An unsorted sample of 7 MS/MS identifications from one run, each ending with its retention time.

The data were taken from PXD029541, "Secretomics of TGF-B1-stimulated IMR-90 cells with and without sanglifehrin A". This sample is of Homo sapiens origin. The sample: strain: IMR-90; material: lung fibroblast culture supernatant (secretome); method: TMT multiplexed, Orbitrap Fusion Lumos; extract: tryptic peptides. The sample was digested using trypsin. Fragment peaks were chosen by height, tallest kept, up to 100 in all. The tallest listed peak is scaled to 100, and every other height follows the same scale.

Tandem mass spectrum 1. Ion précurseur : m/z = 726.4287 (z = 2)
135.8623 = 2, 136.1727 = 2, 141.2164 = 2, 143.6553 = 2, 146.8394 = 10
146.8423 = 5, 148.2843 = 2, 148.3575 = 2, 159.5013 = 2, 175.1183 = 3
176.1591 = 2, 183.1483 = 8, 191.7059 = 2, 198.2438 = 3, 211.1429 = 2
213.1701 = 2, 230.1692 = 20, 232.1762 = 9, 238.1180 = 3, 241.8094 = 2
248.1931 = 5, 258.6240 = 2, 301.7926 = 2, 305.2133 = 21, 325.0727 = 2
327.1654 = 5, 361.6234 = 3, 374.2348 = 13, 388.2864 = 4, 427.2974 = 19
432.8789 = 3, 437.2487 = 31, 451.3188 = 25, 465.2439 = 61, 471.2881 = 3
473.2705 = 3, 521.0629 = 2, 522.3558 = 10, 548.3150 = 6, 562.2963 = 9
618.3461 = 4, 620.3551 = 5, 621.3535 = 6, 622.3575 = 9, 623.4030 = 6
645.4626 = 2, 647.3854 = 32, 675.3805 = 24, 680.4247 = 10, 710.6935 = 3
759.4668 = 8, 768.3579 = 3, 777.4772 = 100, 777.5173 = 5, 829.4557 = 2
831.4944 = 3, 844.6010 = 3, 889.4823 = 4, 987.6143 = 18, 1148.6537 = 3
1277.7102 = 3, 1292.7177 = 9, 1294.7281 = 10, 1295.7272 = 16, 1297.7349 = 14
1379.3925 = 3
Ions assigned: 451.3188 -> y1 | 522.3558 -> y2 | 623.4030 -> y3 | 680.4247 -> y4 | 777.4772 -> y5 | 987.6143 -> y7 | 465.2439 -> b1 | 562.2963 -> b2 | 675.3805 -> b3 | 829.4557 -> b5 | 759.4668 -> y5-H2O | 437.2487 -> a1 | 647.3854 -> a3 | 183.1483 -> internal PL-CO | 211.1429 -> internal PL | 327.1654 -> internal PGTA | 305.2133 -> tag ion
Interpretation: [TMTpro]-C[Carbamidomethyl]PLPGTAK[TMTpro] [99%]
RT: 47.6 min

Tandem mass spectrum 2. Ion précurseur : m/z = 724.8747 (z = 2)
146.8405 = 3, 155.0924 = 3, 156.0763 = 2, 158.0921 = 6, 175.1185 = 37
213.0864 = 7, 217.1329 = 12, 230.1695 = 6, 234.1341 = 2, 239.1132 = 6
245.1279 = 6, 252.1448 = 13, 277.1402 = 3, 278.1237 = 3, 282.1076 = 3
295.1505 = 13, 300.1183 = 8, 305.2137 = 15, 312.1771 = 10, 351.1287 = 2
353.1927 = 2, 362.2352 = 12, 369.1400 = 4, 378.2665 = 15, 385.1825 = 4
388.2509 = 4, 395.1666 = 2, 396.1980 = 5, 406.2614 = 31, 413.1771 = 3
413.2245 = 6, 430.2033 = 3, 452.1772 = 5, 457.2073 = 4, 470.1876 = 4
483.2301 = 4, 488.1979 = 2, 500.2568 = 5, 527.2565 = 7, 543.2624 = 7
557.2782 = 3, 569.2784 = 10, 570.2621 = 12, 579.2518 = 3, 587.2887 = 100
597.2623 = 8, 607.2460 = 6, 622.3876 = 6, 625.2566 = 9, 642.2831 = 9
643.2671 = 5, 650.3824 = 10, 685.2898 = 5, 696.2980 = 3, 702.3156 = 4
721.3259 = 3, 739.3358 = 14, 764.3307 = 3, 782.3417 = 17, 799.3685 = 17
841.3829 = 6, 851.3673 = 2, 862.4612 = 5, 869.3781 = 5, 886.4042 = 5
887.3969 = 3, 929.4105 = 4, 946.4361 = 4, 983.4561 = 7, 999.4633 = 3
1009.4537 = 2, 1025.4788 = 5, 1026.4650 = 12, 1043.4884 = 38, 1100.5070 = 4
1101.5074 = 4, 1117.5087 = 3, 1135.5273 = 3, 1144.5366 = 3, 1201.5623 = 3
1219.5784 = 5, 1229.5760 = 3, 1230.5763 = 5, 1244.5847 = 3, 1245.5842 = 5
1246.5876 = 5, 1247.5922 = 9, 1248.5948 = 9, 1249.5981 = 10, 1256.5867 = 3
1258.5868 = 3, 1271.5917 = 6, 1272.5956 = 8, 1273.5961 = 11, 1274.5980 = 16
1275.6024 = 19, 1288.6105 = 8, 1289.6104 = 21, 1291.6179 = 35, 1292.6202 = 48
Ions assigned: 175.1185 -> y1 | 312.1771 -> y2 | 413.2245 -> y3 | 500.2568 -> y4 | 587.2887 -> y5 | 702.3156 -> y6 | 799.3685 -> y7 | 946.4361 -> y8 | 1043.4884 -> y9 | 406.2614 -> b1 | 650.3824 -> b3 | 862.4612 -> b5 | 158.0921 -> y1-NH3 | 295.1505 -> y2-NH3 | 396.1980 -> y3-NH3 | 483.2301 -> y4-NH3 | 569.2784 -> y5-H2O | 570.2621 -> y5-NH3 | 685.2898 -> y6-NH3 | 782.3417 -> y7-NH3 | 929.4105 -> y8-NH3 | 1025.4788 -> y9-H2O | 1026.4650 -> y9-NH3 | 378.2665 -> a1 | 622.3876 -> a3 | 213.0864 -> internal PD | 217.1329 -> internal PF-CO | 239.1132 -> internal TH | 245.1279 -> internal PF | 282.1076 -> internal PDS-H2O | 300.1183 -> internal PDS | 413.1771 -> internal SSTH | 457.2073 -> internal PFPD | 488.1979 -> internal PDSST | 625.2566 -> internal PDSSTH | 305.2137 -> tag ion
Interpretation: [TMTpro]-TPFPDSSTHR [99%]
RT: 37.2 min

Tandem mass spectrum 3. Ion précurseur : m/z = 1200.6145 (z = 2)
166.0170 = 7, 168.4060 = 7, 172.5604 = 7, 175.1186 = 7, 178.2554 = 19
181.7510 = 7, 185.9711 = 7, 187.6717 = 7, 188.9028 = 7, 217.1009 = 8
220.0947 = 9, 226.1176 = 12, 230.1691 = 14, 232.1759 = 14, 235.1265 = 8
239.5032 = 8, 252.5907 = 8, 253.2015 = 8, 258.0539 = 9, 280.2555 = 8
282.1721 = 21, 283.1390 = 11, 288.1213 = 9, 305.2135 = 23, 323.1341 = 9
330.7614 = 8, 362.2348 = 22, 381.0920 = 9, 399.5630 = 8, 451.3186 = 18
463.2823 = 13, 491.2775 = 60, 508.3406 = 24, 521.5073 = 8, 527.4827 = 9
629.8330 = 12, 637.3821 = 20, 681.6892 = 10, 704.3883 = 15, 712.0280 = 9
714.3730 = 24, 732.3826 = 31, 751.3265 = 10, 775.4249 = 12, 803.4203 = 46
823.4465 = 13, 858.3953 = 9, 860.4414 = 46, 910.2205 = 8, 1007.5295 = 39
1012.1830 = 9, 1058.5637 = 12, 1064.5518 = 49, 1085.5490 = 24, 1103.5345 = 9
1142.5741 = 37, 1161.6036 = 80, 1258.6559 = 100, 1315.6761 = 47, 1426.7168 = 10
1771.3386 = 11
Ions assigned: 451.3186 -> y1 | 508.3406 -> y2 | 637.3821 -> y3 | 823.4465 -> y5 | 1007.5295 -> y7 | 1064.5518 -> y8 | 1161.6036 -> y9 | 1258.6559 -> y10 | 629.8330 -> y10++ | 1315.6761 -> y11 | 362.2348 -> b1 | 491.2775 -> b2 | 732.3826 -> b5 | 803.4203 -> b6 | 860.4414 -> b7 | 1085.5490 -> b9 | 1142.5741 -> b10 | 1426.7168 -> y12-NH3 | 714.3730 -> b5-H2O | 463.2823 -> a2 | 704.3883 -> a5 | 775.4249 -> a6 | 226.1176 -> internal PQ | 283.1390 -> internal GPQ | 305.2135 -> tag ion
Interpretation: [TMTpro]-GEPGSAGPQGPPGPSGEEGK[TMTpro] [99%]
RT: 51.4 min

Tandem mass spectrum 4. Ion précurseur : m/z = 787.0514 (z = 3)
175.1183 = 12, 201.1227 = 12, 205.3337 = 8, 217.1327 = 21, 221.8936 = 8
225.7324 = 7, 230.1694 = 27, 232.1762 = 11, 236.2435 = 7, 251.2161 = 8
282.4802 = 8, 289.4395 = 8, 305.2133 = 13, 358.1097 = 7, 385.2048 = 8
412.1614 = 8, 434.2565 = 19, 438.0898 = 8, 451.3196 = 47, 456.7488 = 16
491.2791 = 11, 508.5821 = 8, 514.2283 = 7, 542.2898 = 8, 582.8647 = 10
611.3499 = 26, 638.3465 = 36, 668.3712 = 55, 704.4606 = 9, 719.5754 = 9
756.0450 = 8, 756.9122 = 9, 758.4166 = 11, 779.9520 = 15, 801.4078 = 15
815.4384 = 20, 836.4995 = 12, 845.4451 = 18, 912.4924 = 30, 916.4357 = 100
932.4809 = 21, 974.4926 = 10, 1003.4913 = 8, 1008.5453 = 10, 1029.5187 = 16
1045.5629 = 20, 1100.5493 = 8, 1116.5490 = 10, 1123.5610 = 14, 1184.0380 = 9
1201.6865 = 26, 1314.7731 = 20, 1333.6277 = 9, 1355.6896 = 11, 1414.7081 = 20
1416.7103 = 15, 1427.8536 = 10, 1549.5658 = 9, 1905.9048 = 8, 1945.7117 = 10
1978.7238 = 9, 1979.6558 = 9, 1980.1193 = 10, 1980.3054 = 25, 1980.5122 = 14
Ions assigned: 451.3196 -> y1 | 611.3499 -> y2 | 668.3712 -> y3 | 815.4384 -> y4 | 912.4924 -> y5 | 456.7488 -> y5++ | 434.2565 -> b1 | 491.2791 -> b2 | 638.3465 -> b3 | 801.4078 -> b4 | 916.4357 -> b5 | 1029.5187 -> b6 | 1116.5490 -> b7 | 305.2133 -> tag ion
Interpretation: [TMTpro]-EGFYDLSSEDPFGC[Carbamidomethyl]K[TMTpro] [99%]
RT: 68.7 min

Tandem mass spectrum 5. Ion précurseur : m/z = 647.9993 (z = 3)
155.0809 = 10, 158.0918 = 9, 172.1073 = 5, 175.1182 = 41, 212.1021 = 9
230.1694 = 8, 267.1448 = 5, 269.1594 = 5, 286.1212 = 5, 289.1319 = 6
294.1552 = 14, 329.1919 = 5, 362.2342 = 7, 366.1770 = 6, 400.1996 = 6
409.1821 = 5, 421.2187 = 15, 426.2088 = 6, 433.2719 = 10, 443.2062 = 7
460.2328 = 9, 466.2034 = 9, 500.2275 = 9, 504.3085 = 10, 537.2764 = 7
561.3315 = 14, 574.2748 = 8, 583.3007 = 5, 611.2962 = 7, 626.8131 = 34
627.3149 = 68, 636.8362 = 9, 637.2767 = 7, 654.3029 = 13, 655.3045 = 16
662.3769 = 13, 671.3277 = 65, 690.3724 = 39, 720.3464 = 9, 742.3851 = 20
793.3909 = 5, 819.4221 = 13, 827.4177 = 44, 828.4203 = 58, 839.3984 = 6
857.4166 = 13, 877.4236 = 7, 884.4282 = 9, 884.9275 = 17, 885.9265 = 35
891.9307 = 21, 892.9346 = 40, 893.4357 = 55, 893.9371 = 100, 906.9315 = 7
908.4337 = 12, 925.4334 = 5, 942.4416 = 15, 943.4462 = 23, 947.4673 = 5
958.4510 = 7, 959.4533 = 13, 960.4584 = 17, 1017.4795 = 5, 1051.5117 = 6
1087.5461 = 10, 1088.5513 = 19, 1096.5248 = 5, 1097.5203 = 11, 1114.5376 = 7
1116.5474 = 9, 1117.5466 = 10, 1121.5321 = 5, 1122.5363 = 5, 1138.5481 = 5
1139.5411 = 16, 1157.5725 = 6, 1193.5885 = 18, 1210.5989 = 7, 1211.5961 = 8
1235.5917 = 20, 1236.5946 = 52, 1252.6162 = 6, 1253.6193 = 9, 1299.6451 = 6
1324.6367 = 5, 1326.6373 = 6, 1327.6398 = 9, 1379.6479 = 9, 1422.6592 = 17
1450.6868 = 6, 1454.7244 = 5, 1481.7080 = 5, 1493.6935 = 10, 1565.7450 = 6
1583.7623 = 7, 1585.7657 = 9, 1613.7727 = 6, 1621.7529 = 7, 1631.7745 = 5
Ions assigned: 175.1182 -> y1 | 460.2328 -> y4 | 574.2748 -> y6 | 671.3277 -> y7 | 827.4177 -> y9 | 942.4416 -> y10 | 1252.6162 -> y13 | 626.8131 -> y13++ | 362.2342 -> b1 | 433.2719 -> b2 | 504.3085 -> b3 | 561.3315 -> b4 | 690.3724 -> b5 | 158.0918 -> y1-NH3 | 289.1319 -> y2-NH3 | 443.2062 -> y4-NH3 | 500.2275 -> y5-NH3 | 654.3029 -> y7-NH3 | 1138.5481 -> y12-NH3 | 1235.5917 -> y13-NH3 | 662.3769 -> a5 | 212.1021 -> internal PGG | 286.1212 -> internal PGM | 366.1770 -> internal PGGPG | 426.2088 -> internal PGRD | 1253.6193 -> y13 isotope
Interpretation: [TMTpro]-GAAGEPGRDGVPGGPGMR [99%]
RT: 47.1 min

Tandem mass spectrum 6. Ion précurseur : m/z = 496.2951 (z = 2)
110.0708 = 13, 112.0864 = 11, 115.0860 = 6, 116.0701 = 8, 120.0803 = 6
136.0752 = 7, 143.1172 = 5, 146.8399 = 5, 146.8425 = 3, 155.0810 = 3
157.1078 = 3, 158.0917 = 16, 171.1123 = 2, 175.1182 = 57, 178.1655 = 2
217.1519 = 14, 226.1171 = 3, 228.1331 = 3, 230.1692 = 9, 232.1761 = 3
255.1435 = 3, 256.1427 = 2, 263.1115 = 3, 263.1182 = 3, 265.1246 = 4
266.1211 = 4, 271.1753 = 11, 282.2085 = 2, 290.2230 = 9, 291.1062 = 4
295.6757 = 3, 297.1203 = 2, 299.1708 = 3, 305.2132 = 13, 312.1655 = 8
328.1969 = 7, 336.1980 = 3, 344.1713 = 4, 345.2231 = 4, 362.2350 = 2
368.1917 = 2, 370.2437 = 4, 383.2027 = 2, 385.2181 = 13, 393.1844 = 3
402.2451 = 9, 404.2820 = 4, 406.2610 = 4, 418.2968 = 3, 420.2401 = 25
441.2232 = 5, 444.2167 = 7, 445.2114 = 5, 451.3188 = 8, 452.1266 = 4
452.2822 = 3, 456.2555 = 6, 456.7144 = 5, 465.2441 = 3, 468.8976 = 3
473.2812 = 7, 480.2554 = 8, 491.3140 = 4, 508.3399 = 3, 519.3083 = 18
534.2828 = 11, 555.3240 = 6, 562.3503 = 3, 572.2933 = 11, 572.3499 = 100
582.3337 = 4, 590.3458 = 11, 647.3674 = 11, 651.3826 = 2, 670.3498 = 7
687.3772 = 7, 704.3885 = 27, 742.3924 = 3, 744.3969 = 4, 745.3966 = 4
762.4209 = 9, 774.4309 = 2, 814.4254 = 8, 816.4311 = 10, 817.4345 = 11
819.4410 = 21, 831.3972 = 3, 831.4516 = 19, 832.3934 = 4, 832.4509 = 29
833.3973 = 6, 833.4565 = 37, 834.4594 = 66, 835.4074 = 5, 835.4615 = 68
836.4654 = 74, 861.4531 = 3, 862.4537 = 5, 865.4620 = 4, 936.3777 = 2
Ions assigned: 175.1182 -> y1 | 345.2231 -> y3 | 402.2451 -> y4 | 473.2812 -> y5 | 572.3499 -> y6 | 420.2401 -> b1 | 519.3083 -> b2 | 590.3458 -> b3 | 647.3674 -> b4 | 704.3885 -> b5 | 157.1078 -> y1-H2O | 158.0917 -> y1-NH3 | 271.1753 -> y2-NH3 | 328.1969 -> y3-NH3 | 385.2181 -> y4-NH3 | 456.2555 -> y5-NH3 | 555.3240 -> y6-NH3 | 491.3140 -> a2 | 562.3503 -> a3 | 228.1331 -> internal VAG | 299.1708 -> internal AGGL | 112.0864 -> R-NH3 immonium | 305.2132 -> tag ion
Interpretation: [TMTpro]-DVAGGLR [99%]
RT: 40.6 min

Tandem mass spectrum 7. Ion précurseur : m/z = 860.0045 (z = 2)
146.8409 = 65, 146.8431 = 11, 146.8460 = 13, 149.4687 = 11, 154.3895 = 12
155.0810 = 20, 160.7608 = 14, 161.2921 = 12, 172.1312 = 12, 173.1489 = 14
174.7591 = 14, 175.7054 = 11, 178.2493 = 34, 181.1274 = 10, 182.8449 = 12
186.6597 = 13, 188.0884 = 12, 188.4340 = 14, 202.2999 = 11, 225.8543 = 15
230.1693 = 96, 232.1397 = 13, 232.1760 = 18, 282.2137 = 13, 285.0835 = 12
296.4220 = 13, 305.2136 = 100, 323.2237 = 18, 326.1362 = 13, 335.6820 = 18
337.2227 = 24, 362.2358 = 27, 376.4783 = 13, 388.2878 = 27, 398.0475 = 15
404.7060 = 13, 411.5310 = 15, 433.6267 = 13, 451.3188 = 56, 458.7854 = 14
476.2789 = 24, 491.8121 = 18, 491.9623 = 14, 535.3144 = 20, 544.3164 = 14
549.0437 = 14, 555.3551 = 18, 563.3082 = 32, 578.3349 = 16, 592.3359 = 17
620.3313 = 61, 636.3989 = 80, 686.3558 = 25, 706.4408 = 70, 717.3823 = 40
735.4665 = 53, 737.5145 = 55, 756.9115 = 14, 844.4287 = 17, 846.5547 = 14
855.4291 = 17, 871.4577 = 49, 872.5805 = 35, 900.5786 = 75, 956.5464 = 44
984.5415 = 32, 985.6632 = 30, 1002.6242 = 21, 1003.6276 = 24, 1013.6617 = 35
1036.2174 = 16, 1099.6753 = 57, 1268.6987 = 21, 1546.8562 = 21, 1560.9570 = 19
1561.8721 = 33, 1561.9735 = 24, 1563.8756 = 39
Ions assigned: 451.3188 -> y1 | 636.3989 -> y3 | 735.4665 -> y4 | 1002.6242 -> y7 | 1099.6753 -> y8 | 362.2358 -> b1 | 476.2789 -> b2 | 563.3082 -> b3 | 620.3313 -> b4 | 717.3823 -> b5 | 871.4577 -> b7 | 984.5415 -> b8 | 1268.6987 -> b11 | 535.3144 -> a3 | 592.3359 -> a4 | 956.5464 -> a8 | 305.2136 -> tag ion | 1003.6276 -> y7 isotope
Interpretation: [TMTpro]-GNSGPPGIVGQK[TMTpro] [99%]
RT: 48.3 min